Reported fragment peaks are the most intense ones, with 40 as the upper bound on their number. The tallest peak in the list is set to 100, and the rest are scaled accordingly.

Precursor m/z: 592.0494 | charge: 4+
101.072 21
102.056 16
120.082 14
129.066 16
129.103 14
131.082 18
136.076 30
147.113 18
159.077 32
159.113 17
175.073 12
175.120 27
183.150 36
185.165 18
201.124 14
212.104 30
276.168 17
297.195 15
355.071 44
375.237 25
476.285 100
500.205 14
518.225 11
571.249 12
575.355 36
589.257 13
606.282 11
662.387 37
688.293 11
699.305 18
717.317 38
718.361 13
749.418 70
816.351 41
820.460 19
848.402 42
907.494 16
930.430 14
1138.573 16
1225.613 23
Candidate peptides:
1) ASASGSGAQVGGPISSGSSASSVTVTR: 99%
Mods: none; Chemical formula: C94H161N31O40; Precursor mass error: +7.1 ppm; Explained intensity: 66%; Bond coverage: 16 of 26; Source protein: Prelamin-A/C (LMNA, P02545); Protein's organism: Homo sapiens; Observed mass: 2364.168 Da; Order taken from the database: A1-S2, A3-G7, V10-G12, P13-I14, S16-S18
Annotation: {"101.072": "Q immonium", "129.066": "internal GA", "131.082": "a(2)", "159.077": "b(2)", "175.073": "internal SS", "175.120": "y(1)", "201.124": "internal IS", "212.104": "b(3)-H2O", "276.168": "y(2)", "375.237": "y(3)", "476.285": "y(4)", "500.205": "b(7)-H2O", "518.225": "b(7)", "571.249": "b(8)-H2O", "575.355": "y(5)", "589.257": "b(8)", "662.387": "y(6)", "699.305": "b(9)-H2O", "717.317": "b(9)", "749.418": "y(7)", "820.460": "y(8)", "907.494": "y(9)", "930.430": "b(12)", "1138.573": "y(12)", "1225.613": "y(13)"}

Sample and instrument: The origin of the sample is Homo sapiens. Sample details: material: colorectal tissue, microdissected cells (FFPE); clinical group: adenoma. Digestion of the proteins employed trypsin. Dissociation method: HCD.